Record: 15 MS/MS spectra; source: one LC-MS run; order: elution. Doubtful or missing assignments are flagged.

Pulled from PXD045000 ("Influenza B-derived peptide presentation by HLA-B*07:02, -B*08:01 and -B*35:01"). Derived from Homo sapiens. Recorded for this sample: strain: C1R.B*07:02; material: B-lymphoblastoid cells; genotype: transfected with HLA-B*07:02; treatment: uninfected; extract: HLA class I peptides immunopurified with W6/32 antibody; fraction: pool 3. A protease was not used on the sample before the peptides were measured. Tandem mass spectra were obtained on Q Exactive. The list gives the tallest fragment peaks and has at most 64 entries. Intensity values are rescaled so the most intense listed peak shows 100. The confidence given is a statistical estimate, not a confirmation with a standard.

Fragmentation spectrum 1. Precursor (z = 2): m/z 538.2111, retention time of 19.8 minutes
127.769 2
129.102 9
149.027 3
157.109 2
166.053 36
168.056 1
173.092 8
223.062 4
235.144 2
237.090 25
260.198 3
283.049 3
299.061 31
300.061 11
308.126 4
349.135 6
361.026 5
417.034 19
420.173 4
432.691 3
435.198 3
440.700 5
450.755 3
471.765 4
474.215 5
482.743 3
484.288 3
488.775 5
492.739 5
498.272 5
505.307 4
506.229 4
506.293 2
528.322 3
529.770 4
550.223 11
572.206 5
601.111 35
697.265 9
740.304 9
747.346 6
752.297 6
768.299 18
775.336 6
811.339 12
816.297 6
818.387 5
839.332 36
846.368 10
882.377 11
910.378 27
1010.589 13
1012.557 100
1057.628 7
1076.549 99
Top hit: RYDDMASAM[+15.9949] 0.85
Elemental formula: C42H66N12O17S2
Calculated monoisotopic mass: 1074.4110 Da
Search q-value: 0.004
Observed mass: 1074.408 Da
Marked peaks:
- y1, 166.053
- b7, 839.332
- b8, 910.378
- y2, 237.090
- a7, 811.339
- b4, 550.223
- a8, 882.377
- y2-64, 173.092
- b6, 752.297
- b7(2+), 420.173
- b3, 435.198

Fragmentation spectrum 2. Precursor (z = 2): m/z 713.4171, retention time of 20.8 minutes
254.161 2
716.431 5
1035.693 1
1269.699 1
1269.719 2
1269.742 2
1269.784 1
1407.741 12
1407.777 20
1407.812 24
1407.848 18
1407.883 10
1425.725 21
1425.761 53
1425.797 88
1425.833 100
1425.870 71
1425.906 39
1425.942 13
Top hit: RPRGKDERLVTV 0.90
Elemental formula: C60H108N22O18
Calculated monoisotopic mass: 1424.8212 Da
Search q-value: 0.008
Observed mass: 1424.820 Da
Marked peaks:
- precursor, 1425.833
- y6, 716.431
- b2, 254.161
- y11, 1269.719

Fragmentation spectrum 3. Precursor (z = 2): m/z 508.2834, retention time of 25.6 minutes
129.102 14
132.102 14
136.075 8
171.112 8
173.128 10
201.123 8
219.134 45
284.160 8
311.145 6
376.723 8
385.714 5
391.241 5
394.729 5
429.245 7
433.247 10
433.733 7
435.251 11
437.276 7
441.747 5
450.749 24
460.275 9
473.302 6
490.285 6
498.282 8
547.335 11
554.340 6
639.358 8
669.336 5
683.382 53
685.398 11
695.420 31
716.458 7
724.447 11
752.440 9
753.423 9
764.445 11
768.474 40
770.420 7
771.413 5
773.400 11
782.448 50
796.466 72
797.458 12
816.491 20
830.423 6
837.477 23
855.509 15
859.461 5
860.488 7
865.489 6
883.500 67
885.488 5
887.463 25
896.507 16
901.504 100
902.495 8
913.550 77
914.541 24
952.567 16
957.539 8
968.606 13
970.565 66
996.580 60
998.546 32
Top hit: KPLAHYSSL 0.65
Observed mass: 1014.552 Da
Marked peaks:
- y2, 219.134
- y8, 887.463
- y1, 132.102
- b5, 547.335
- y2-18, 201.123
- Imm-Y, 136.075
- b8-18(2+), 433.733
Probable second peptide in the scan: TPARKEISL/2 at m/z 507.80, with b5 554.340, b6 683.382, b7 796.466, y7 816.491, b8 883.500, y8 913.550

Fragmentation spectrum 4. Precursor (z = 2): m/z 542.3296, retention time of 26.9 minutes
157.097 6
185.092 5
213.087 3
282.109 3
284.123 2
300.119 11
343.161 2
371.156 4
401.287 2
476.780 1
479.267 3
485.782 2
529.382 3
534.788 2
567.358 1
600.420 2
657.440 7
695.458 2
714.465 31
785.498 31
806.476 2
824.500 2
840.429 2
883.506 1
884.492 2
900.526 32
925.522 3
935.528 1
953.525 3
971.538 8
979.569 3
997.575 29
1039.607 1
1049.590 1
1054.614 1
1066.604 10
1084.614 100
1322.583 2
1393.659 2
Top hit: RPVLTKEQL 0.75
Observed mass: 1082.645 Da
Marked peaks:
- b7, 824.500
- b7-18, 806.476
- b6, 695.458
- b8(2+), 476.780
- b8-17, 935.528
- b5, 567.358

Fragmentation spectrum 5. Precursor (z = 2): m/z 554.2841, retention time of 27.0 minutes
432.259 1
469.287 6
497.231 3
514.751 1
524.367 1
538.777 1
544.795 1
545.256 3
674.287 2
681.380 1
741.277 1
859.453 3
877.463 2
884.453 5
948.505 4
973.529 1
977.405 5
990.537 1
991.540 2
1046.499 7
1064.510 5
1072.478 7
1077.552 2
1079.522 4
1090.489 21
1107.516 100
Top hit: unassigned
Observed mass: 1106.554 Da

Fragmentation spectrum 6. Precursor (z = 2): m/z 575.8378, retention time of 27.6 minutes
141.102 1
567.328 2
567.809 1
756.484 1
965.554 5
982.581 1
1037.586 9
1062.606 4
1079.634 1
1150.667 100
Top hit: APPERLRQAL 0.90
Elemental formula: C50H87N17O14
Calculated monoisotopic mass: 1149.6618 Da
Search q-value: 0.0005
Observed mass: 1149.661 Da
Marked peaks:
- precursor, 1150.667
- y8-17, 965.554
- y9-17, 1062.606
- precursor-17(2+), 567.328
- y9, 1079.634
- y8, 982.581
- y6, 756.484
- a2, 141.102

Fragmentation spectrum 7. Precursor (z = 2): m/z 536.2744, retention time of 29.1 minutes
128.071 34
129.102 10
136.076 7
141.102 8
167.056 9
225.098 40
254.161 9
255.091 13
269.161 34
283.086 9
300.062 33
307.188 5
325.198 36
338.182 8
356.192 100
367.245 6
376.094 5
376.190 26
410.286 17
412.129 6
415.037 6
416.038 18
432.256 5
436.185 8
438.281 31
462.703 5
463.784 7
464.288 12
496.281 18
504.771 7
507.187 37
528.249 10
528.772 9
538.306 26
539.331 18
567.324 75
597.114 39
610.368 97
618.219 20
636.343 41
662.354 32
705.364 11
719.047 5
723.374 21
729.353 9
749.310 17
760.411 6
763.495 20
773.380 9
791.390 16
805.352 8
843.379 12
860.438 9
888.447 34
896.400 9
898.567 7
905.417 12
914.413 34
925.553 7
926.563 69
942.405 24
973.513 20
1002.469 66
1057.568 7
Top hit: unassigned
Observed mass: 1070.534 Da

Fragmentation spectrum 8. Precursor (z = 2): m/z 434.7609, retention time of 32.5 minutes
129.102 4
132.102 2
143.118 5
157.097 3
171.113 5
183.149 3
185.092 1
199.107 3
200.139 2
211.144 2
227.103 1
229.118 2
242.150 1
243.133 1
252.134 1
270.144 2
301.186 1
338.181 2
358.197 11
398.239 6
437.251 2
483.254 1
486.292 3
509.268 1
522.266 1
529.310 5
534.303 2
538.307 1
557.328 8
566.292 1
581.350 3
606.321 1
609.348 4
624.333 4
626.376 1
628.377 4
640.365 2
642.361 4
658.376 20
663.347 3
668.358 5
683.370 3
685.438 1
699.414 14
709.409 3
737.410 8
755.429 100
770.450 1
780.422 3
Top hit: IPTAKPEL 0.98
Elemental formula: C40H69N9O12
Calculated monoisotopic mass: 867.5066 Da
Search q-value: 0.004
Observed mass: 867.507 Da
Marked peaks:
- y7, 755.429
- y6, 658.376
- y3, 358.197
- y5, 557.328
- internal PTAK, 398.239
- internal PT-28, 171.113
- internal PTAKPE, 624.333
- internal PT, 199.107
- y4, 486.292
- a2, 183.149
- y1, 132.102
- internal AK, 200.139
- b2, 211.144
- y6-18, 640.365
- internal PTA, 270.144
- internal TAK, 301.186
- internal PTA-18, 252.134
- y2-18, 243.133
- internal PE, 227.103

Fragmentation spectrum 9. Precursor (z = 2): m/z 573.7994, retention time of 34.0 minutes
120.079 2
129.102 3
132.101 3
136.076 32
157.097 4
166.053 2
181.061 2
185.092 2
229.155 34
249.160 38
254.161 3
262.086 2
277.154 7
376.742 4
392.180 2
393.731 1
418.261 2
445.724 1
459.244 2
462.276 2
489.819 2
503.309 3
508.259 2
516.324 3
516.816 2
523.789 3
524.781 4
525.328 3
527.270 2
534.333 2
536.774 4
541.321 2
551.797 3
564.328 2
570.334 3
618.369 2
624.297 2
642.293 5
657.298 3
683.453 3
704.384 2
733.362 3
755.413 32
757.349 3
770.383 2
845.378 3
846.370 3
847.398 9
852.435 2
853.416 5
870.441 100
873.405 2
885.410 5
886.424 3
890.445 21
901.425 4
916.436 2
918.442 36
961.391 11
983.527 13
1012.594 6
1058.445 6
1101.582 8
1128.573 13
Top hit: YLDGQRNAPL 0.99
Elemental formula: C50H79N15O16
Calculated monoisotopic mass: 1145.5829 Da
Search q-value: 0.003
Observed mass: 1145.584 Da
Marked peaks:
- y8, 870.441
- a2, 249.160
- b8, 918.442
- y2, 229.155
- y7, 755.413
- Imm-Y, 136.076
- a8, 890.445
- y9, 983.527
- b7, 847.398
- b2, 277.154
- y8-17, 853.416
- y1, 132.101
- y5, 570.334
- b6, 733.362
- y8-18, 852.435
- b3, 392.180

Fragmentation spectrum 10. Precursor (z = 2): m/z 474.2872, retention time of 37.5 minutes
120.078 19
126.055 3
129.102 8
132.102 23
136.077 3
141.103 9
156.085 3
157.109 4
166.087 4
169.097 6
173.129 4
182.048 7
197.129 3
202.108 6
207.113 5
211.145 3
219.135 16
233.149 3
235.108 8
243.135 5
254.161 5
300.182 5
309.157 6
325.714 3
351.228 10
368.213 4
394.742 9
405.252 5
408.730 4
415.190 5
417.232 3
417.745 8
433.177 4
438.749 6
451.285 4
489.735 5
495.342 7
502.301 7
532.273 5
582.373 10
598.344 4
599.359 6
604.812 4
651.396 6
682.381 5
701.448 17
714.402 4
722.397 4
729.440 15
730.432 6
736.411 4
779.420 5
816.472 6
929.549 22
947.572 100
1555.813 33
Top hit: RPKLSFSL 0.90
Elemental formula: C44H74N12O11
Calculated monoisotopic mass: 946.5600 Da
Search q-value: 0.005
Observed mass: 946.560 Da
Marked peaks:
- precursor, 947.572
- y1, 132.102
- a6, 701.448
- y2, 219.135
- b6, 729.440
- b5, 582.373
- b4, 495.342
- b7, 816.472
- b2, 254.161

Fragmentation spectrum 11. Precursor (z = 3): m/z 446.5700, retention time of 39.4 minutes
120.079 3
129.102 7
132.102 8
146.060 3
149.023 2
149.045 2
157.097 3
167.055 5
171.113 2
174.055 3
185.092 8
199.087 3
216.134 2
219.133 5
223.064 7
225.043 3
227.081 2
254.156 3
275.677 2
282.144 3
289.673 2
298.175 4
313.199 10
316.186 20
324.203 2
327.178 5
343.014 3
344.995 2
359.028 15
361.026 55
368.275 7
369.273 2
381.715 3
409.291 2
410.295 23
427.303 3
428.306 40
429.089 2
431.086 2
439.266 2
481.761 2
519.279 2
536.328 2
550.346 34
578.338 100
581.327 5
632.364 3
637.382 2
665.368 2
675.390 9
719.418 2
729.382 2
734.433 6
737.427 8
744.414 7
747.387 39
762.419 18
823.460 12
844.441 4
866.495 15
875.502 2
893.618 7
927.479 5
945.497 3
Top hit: no reliable match
Observed mass: 1336.688 Da
Several fragments fit a peptide of similar m/z: GVRPPAPSL/2 at m/z 447.26, with y1 132.102, b2 157.097, y2 219.133, b3 313.199, y3 316.186, b6 578.338, y6 581.327, b7 675.390, y7 737.427

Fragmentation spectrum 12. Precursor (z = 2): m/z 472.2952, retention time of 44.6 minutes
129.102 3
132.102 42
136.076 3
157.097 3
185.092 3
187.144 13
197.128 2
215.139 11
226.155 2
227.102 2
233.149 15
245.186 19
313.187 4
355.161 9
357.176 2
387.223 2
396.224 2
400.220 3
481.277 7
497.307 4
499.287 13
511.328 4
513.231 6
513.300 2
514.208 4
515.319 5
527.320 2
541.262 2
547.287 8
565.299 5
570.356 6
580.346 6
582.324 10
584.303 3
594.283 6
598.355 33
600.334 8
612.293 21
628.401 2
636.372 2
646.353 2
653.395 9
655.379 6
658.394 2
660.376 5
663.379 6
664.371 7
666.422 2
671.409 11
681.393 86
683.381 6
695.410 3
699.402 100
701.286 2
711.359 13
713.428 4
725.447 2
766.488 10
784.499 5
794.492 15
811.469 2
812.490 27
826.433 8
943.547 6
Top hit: SPKSVVTLL 0.95
Elemental formula: C43H78N10O13
Calculated monoisotopic mass: 942.5750 Da
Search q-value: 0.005
Observed mass: 942.576 Da
Marked peaks:
- b7, 699.402
- b7-18, 681.393
- y1, 132.102
- b6, 598.355
- b8, 812.490
- y2, 245.186
- internal TL-28, 187.144
- b5, 499.287
- a7, 671.409
- internal TL, 215.139
- b5-18, 481.277
- b6-18, 580.346
- b3, 313.187
- a2, 157.097
- b2, 185.092
- b4, 400.220
- internal PK, 226.155
- internal TL-18, 197.128
- internal SVVT, 387.223

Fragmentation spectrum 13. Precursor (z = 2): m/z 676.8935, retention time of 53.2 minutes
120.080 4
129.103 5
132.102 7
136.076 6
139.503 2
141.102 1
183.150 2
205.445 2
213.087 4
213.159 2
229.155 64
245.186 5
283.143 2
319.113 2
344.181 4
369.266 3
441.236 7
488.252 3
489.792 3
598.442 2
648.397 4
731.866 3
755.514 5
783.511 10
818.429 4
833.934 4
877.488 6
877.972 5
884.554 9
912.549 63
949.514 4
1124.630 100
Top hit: VIRSLTLEPDPI 0.98
Elemental formula: C61H105N15O19
Calculated monoisotopic mass: 1351.7711 Da
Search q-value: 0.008
Observed mass: 1351.772 Da
Marked peaks:
- b10, 1124.630
- y2, 229.155
- b8, 912.549
- b7, 783.511
- a8, 884.554
- y1, 132.102
- y4, 441.236
- a7, 755.514
- y3, 344.181
- internal PD, 213.087
- b3, 369.266
- b2, 213.159

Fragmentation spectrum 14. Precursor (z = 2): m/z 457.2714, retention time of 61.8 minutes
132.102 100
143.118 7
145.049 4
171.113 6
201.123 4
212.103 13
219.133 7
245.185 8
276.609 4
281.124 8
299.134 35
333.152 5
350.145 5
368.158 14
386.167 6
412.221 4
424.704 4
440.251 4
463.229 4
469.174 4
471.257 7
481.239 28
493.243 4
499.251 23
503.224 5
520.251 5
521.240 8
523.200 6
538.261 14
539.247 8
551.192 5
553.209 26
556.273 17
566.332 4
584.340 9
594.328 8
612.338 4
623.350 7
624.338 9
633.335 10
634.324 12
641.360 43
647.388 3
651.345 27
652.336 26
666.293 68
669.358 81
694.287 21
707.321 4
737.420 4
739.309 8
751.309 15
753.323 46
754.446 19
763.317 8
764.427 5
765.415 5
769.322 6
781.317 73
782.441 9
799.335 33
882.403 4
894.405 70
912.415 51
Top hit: LGQAEGILI 0.80; or LPNSSIGIL 0.10
More than one peptide fits the precursor and some of the fragments.
Observed mass: 912.528 Da
Marked peaks under the best match:
- y1, 132.102
- b7, 669.358
- a7, 641.360
- b5-18, 481.239
- b7-18, 651.345
- b7-17, 652.336
- b5, 499.251
- a8, 754.446
- b6, 556.273
- b6-18, 538.261
- b8, 782.441
- y2, 245.185
- b6-17, 539.247
- a2, 143.118
- a5, 471.257
- internal GQAE, 386.167
- b2, 171.113
- b8-17, 765.415
- b8-18, 764.427

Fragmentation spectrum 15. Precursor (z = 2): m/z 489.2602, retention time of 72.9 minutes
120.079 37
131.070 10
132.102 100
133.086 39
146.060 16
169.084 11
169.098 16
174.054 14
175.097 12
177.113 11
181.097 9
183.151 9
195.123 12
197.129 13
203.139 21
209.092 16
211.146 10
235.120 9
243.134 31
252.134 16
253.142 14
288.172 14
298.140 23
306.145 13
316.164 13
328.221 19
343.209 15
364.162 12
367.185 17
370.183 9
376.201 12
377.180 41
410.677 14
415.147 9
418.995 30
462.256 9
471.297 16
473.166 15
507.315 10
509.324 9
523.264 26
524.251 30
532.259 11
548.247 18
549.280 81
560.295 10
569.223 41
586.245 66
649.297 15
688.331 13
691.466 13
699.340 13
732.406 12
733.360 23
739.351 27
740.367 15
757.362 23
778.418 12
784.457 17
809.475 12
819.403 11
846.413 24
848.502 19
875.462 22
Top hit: unknown
Observed mass: 976.506 Da